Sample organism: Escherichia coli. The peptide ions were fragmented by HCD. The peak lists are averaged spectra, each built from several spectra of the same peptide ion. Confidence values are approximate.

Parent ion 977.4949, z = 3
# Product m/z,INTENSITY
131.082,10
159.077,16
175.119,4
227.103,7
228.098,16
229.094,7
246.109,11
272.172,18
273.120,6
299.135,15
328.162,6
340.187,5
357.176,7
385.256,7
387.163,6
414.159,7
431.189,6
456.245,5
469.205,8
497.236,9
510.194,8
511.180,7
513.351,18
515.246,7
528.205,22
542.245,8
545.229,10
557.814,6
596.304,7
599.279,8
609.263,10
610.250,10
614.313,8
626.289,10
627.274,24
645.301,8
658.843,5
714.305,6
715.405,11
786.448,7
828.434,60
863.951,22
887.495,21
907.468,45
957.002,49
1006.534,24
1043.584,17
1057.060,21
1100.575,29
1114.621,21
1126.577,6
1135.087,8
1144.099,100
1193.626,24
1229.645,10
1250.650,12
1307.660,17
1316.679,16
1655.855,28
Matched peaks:
175.119	y1 +R
272.172	y2 +P
385.256	y3 +L
513.351	y4 +K
715.405	y6 +SD
786.448	y7 +A
887.495	y8 +T
1043.584	y10 +GV
1114.621	y11 +A
557.814	y11^2+
1229.645	y12 +D
1316.679	y13 +S
658.843	y13^2+
1655.855	y16 +PEL
828.434	y16^2+
863.951	y17^2+ +A
907.468	y18^2+ +S
957.002	y19^2+ +V
1006.534	y20^2+ +V
1057.060	y21^2+ +T
1100.575	y22^2+ +S
1144.099	y23^2+ +S
1193.626	y24^2+ +V
1250.650	y25^2+ +N
1307.660	y26^2+ +N
159.077	b2 +SA
246.109	b3 +S
431.189	b5 +AN
545.229	b6 +N
1135.087	y23-18^2+
228.098	b3-18
299.135	b4-18
414.159	b5-17
528.205	b6-17
626.289	b7-18
627.274	b7-17
714.305	b8-17
131.082	a2
227.103	internal PE
229.094	internal NN
273.120	internal SAN
328.162	internal NNV
340.187	internal PEL
387.163	internal SANN
542.245	internal PELSD
Suggested sequence: SASANNVSSTVVSAPELSDAGVTASDKLPR (prob. 0.99)
Modified residues: none
Formula: C121H204N36O48
Calculated mass: 2929.4629 Da
Cleavages seen: 24 of 29